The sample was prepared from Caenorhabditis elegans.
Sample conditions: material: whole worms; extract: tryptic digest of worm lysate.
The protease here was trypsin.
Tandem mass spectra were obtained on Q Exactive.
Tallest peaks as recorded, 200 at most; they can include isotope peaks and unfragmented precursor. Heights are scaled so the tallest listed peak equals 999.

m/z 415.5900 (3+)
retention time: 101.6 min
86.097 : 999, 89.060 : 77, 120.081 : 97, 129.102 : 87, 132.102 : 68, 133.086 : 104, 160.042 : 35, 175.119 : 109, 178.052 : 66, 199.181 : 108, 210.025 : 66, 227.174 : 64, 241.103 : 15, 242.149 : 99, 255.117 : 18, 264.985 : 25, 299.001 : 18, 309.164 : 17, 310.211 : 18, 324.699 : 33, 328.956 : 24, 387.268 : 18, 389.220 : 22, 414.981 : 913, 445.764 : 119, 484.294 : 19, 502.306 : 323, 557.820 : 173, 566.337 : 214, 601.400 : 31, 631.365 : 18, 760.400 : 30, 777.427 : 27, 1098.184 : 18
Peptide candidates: {"IQLLEFGLRR": "90%"}
Modifications: none
Molecular formula: C57H97N17O14
Error: +6.5 ppm
Bonds covered: 6 of 9
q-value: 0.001
Protein match: Nicotinate phosphoribosyltransferase (nprt-1, Q95XX1)
Protein positions: 178-187
Protein's organism: Caenorhabditis elegans
Assignments: 86.10 immonium L/I; 120.08 immonium F; 175.12 y1+; 199.18 int. LL-CO; 227.17 int. LL; 242.15 b2+; 324.70 y5++; 389.22 y6++; 445.76 y7++; 484.29 y4-NH3+; 502.31 y8++; 557.82 y9-NH3++; 566.34 y9++; 631.37 y5-NH3+; 760.40 y6-NH3+; 777.43 y6+